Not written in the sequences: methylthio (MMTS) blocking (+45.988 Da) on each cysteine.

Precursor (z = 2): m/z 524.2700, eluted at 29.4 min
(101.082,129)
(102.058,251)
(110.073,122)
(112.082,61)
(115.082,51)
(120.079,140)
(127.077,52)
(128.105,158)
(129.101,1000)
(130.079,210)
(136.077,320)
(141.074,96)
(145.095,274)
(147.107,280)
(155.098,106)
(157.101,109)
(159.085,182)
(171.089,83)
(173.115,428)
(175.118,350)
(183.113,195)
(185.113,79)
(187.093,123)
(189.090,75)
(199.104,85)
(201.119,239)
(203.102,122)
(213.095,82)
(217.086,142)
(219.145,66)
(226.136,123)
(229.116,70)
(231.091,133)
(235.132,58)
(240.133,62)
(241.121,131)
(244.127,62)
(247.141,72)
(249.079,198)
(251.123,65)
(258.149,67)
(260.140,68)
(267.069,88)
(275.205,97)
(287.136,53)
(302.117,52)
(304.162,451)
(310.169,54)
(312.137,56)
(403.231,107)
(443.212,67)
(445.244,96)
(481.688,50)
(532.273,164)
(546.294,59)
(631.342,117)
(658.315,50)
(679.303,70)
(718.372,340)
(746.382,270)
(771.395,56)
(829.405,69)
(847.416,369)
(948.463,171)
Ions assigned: y1 = 175.118 | y2 = 304.162 | y3 = 403.231 | y4 = 532.273 | y5 = 631.342 | y6 = 718.372 | y7 = 847.416 | y8 = 948.463 | y2-17 = 287.136 | y7-18 = 829.405 | b2-18 = 183.113
Best candidate: VTESVEVER
Match confidence: secure
Chemical formula: C43H74N12O18
Protein's organism: Solanum tuberosum
Order taken from the database: none

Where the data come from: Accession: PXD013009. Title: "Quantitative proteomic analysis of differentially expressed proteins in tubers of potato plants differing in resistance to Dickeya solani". The sample originates from Solanum tuberosum. Experimental condition: material: tuber tissue. The peptides result from digestion with trypsin. What were the spectra measured on? Q Exactive.